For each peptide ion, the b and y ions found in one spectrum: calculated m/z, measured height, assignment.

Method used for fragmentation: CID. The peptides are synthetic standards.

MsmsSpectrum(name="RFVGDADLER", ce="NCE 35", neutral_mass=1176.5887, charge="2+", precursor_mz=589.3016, ms2={175.119: (110, "y1"), 304.177: (30, "b2"), 359.672: (10, "y6++"), 403.245: (20, "b3"), 417.246: (999, "y3"), 460.267: (30, "b4"), 511.251: (20, "y9++"), 532.273: (30, "y4"), 575.294: (839, "b5"), 603.310: (679, "y5"), 646.331: (40, "b6"), 718.337: (20, "y6"), 761.358: (929, "b7"), 775.358: (60, "y7"), 874.442: (170, "b8"), 1003.484: (250, "b9"), 1021.495: (120, "y9")})

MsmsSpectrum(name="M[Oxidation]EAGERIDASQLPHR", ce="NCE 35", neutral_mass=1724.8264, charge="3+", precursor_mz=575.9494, ms2={175.119: (24, "y1"), 205.119: (61, "y3++"), 277.085: (85, "b2"), 312.178: (24, "y2"), 345.647: (24, "b6++"), 348.122: (110, "b3"), 369.206: (37, "y6++"), 402.189: (24, "b7++"), 404.725: (49, "y7++"), 405.144: (37, "b4"), 409.231: (536, "y3"), 459.703: (61, "b8++"), 462.238: (24, "y8++"), 495.221: (61, "b9++"), 518.780: (49, "y9++"), 522.315: (171, "y4"), 534.186: (61, "b5"), 538.737: (73, "b10++"), 596.831: (61, "y10++"), 602.767: (171, "b11++"), 650.373: (146, "y5"), 659.309: (158, "b12++"), 661.352: (85, "y11++"), 690.288: (634, "b6"), 725.381: (999, "y13++"), 737.405: (49, "y6"), 776.365: (110, "b14++"), 789.903: (171, "y14++"), 803.372: (24, "b7"), 808.442: (73, "y7"), 918.399: (61, "b8"), 923.469: (24, "y8"), 989.436: (24, "b9"), 1204.526: (24, "b11")})

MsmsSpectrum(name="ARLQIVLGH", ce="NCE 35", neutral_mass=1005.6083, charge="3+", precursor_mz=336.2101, ms2={156.077: (60, "y1"), 163.595: (30, "y3++"), 171.118: (20, "b3++"), 213.098: (380, "y2"), 228.146: (20, "b2"), 235.148: (150, "b4++"), 269.671: (110, "y5++"), 291.690: (390, "b5++"), 326.182: (999, "y3"), 341.230: (280, "b3"), 390.242: (70, "y7++"), 397.766: (210, "b7++"), 425.251: (649, "y4"), 426.277: (170, "b8++"), 469.288: (370, "b4"), 538.335: (130, "y5"), 582.372: (360, "b5"), 681.441: (20, "b6")})

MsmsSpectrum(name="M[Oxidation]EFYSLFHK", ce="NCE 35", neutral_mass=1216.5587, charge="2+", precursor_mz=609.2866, ms2={277.085: (330, "b2"), 284.172: (120, "y2"), 316.182: (20, "y5++"), 397.713: (20, "y6++"), 424.154: (599, "b3"), 431.240: (210, "y3"), 471.248: (120, "y7++"), 535.769: (40, "y8++"), 536.234: (80, "b8++"), 544.324: (330, "y4"), 587.217: (240, "b4"), 631.356: (470, "y5"), 674.249: (70, "b5"), 787.333: (70, "b6"), 794.420: (979, "y6"), 934.401: (70, "b7"), 941.488: (999, "y7"), 1070.531: (90, "y8"), 1071.460: (230, "b8")})

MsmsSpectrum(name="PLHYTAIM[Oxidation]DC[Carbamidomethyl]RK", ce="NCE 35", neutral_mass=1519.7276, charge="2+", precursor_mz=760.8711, ms2={303.214: (64, "y2"), 348.203: (129, "b3"), 463.245: (548, "y3"), 511.266: (161, "b4"), 578.271: (129, "y4"), 587.273: (64, "y9++"), 612.314: (129, "b5"), 655.803: (999, "y10++"), 683.351: (258, "b6"), 687.818: (290, "b11++"), 712.345: (161, "y11++"), 725.307: (193, "y5"), 796.435: (161, "b7"), 838.391: (193, "y6"), 909.428: (258, "y7"), 943.471: (64, "b8"), 1010.476: (516, "y8"), 1058.498: (419, "b9"), 1173.539: (419, "y9")})

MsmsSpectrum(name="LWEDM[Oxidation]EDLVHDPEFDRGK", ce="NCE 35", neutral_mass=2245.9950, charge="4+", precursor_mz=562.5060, ms2={251.129: (73, "y6+++"), 300.171: (323, "b2"), 311.669: (88, "y5++"), 360.235: (44, "y3"), 367.509: (29, "y9+++"), 376.190: (15, "y6++"), 400.532: (29, "y10+++"), 424.717: (793, "y7++"), 429.213: (44, "b3"), 438.226: (73, "y11+++"), 475.262: (44, "y4"), 476.569: (73, "y12+++"), 482.230: (59, "y8++"), 519.583: (59, "y13+++"), 544.240: (132, "b4"), 550.760: (191, "y9++"), 568.595: (29, "y14+++"), 600.294: (118, "y10++"), 606.937: (309, "y15+++"), 622.331: (118, "y5"), 649.951: (999, "y16+++"), 656.836: (73, "y11++"), 681.963: (29, "b16+++"), 691.276: (88, "b5"), 700.295: (455, "b11++"), 700.970: (176, "b17+++"), 711.978: (617, "y17+++"), 714.349: (103, "y12++"), 751.373: (15, "y6"), 778.871: (73, "y13++"), 813.343: (44, "b13++"), 820.318: (15, "b6"), 848.426: (44, "y7"), 852.388: (29, "y14++"), 909.902: (59, "y15++"), 935.345: (59, "b7"), 944.391: (15, "b15++"), 1100.512: (59, "y9")})

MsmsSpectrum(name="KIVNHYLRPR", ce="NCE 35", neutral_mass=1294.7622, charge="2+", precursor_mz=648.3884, ms2={272.172: (461, "y2"), 341.255: (154, "b3"), 421.243: (230, "y6++"), 428.273: (154, "y3"), 455.298: (154, "b4"), 478.265: (384, "y7++"), 512.806: (154, "b8++"), 527.799: (999, "y8++"), 541.357: (384, "y4"), 561.333: (154, "b9++"), 584.341: (692, "y9++"), 592.357: (307, "b5"), 704.420: (384, "y5"), 755.420: (230, "b6"), 841.479: (384, "y6"), 868.504: (154, "b7"), 955.522: (154, "y7"), 1024.605: (538, "b8"), 1054.590: (154, "y8"), 1121.658: (154, "b9")})

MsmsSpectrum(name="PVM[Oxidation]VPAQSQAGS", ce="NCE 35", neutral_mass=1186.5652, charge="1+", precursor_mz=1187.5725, ms2={344.164: (20, "b3"), 443.232: (40, "b4"), 540.285: (10, "b5"), 577.258: (20, "y6"), 611.322: (70, "b6"), 739.381: (220, "b7"), 745.348: (999, "y8"), 826.413: (80, "b8"), 844.416: (180, "y9"), 954.471: (230, "b9"), 991.451: (120, "y10"), 1025.508: (370, "b10"), 1082.530: (230, "b11"), 1090.520: (20, "y11")})

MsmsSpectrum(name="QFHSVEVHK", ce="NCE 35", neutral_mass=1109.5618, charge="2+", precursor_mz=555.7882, ms2={276.134: (160, "b2"), 284.172: (160, "y2"), 364.672: (80, "b6++"), 383.240: (280, "y3"), 413.193: (120, "b3"), 418.225: (999, "y7++"), 482.735: (759, "b8++"), 491.759: (280, "y8++"), 512.283: (320, "y4"), 599.294: (40, "b5"), 611.351: (160, "y5"), 698.383: (440, "y6"), 728.336: (160, "b6"), 827.405: (120, "b7"), 835.442: (559, "y7"), 964.464: (200, "b8"), 982.510: (120, "y8")})

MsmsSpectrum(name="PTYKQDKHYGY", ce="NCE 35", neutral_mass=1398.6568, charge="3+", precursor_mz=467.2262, ms2={182.081: (126, "y1"), 199.108: (80, "b2"), 239.103: (103, "y2"), 309.666: (23, "b5++"), 334.164: (161, "y5++"), 362.171: (69, "b3"), 367.179: (103, "b6++"), 391.677: (103, "y6++"), 402.166: (207, "y3"), 431.227: (264, "b7++"), 455.706: (321, "y7++"), 490.266: (299, "b4"), 499.756: (92, "b8++"), 519.754: (138, "y8++"), 539.225: (138, "y4"), 581.288: (368, "b9++"), 601.285: (999, "y9++"), 609.799: (562, "b10++"), 618.325: (321, "b5"), 651.809: (700, "y10++"), 667.320: (92, "y5"), 733.352: (161, "b6"), 782.347: (103, "y6"), 861.446: (46, "b7"), 910.405: (34, "y7")})

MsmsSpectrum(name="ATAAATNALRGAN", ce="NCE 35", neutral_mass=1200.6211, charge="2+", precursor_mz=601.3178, ms2={261.119: (80, "y3"), 315.166: (20, "b4"), 386.203: (20, "b5"), 417.220: (80, "y4"), 471.262: (60, "b10++"), 487.251: (20, "b6"), 499.773: (509, "b11++"), 515.275: (20, "y11++"), 530.305: (60, "y5"), 535.291: (999, "b12++"), 672.331: (30, "b8"), 715.385: (40, "y7"), 785.415: (50, "b9"), 816.432: (60, "y8"), 887.469: (40, "y9"), 941.516: (330, "b10"), 998.538: (40, "b11"), 1069.575: (230, "b12")})

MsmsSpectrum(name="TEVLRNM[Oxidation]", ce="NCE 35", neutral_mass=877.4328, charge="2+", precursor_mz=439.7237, ms2={166.053: (30, "y1"), 231.098: (619, "b2"), 280.096: (70, "y2"), 324.679: (90, "y5++"), 330.166: (290, "b3"), 436.197: (10, "y3"), 549.281: (460, "y4"), 599.351: (100, "b5"), 648.350: (999, "y5"), 713.394: (40, "b6")})

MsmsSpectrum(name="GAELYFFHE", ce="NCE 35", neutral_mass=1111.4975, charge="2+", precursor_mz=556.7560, ms2={258.108: (210, "b3"), 285.119: (160, "y2"), 371.193: (370, "b4"), 428.205: (40, "y6++"), 432.188: (330, "y3"), 483.229: (330, "b8++"), 492.727: (210, "y7++"), 528.245: (120, "y8++"), 534.256: (919, "b5"), 579.256: (839, "y4"), 681.324: (180, "b6"), 742.320: (999, "y5"), 828.393: (130, "b7"), 855.404: (230, "y6"), 965.452: (90, "b8"), 984.446: (60, "y7")})

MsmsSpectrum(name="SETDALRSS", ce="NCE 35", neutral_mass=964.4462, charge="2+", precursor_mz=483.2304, ms2={193.082: (97, "y2"), 217.082: (516, "b2"), 318.130: (193, "b3"), 349.183: (387, "y3"), 375.193: (129, "y7++"), 387.193: (64, "b7++"), 430.709: (226, "b8++"), 433.157: (161, "b4"), 439.714: (193, "y8++"), 462.267: (387, "y4"), 504.194: (129, "b5"), 533.304: (161, "y5"), 617.278: (129, "b6"), 648.331: (226, "y6"), 749.379: (999, "y7"), 773.379: (322, "b7"), 860.411: (64, "b8")})